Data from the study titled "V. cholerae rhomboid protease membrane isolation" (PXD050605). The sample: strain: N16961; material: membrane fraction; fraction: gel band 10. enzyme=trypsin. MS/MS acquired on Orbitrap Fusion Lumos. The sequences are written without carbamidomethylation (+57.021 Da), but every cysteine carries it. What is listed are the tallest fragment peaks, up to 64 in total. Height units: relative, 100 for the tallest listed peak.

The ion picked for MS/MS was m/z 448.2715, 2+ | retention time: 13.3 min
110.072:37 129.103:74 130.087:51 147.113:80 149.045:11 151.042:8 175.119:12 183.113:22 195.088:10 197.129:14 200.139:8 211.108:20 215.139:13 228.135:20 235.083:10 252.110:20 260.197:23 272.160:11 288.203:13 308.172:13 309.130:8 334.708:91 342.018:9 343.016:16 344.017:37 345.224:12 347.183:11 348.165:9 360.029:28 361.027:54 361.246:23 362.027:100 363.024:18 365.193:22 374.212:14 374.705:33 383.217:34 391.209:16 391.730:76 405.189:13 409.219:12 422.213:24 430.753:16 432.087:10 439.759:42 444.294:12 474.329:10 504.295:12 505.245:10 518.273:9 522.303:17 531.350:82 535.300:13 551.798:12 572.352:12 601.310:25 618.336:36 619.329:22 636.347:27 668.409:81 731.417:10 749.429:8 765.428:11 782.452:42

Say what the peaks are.
mz,ion
147.113,y1 +K
260.197,y2 +L
361.246,y3 +T
474.329,y4 +I
531.350,y5 +G
668.409,y6 +H
334.708,y6++
782.452,y7 +N
391.730,y7++
228.135,b2 +IN
365.193,b3 +H
422.213,b4 +G
535.300,b5 +I
636.347,b6 +T
749.429,b7 +L
129.103,y1-H2O
130.087,y1-NH3
765.428,y7-NH3
383.217,y7-NH3++
211.108,b2-NH3
347.183,b3-H2O
348.165,b3-NH3
405.189,b4-NH3
518.273,b5-NH3
618.336,b6-H2O
731.417,b7-H2O
200.139,a2
439.759,p-NH3++
195.088,int(HG)
197.129,int(IT-H2O)
215.139,int(IT)
252.110,int(NH)
272.160,int(GIT)
308.172,int(HGI)
309.130,int(NHG)
409.219,int(HGIT)
110.072,Imm-H

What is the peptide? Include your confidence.
INHGITLK
Confidence: 99%

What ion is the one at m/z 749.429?
It is b7 at m/z 749.429: the first 7 residues (INHGITL), charge 1+.

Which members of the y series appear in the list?
y1, y2, y3, y4, y5, y6 and y7.

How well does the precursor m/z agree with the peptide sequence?
Calculated m/z 448.2716 implies an error of -0.3 ppm.